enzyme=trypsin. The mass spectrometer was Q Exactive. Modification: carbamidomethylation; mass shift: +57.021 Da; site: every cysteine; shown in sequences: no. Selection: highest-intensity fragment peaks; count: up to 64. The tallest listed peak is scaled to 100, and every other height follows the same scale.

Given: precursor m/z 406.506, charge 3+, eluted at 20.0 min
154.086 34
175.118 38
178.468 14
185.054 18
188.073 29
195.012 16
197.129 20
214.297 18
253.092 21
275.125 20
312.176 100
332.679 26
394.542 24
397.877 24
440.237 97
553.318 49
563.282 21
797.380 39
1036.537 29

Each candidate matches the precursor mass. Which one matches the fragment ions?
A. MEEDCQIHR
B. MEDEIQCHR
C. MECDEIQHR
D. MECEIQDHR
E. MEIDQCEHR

MECDEIQHR, option C. Count of matched b and y ions: 3 for A, 2 for B, 5 for C, 3 for D and 2 for E.

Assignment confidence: 99%
Peak labels: 175.118 = y1, 312.176 = y2, 332.679 = y5-H2O(2+), 440.237 = y3, 553.318 = y4, 797.380 = y6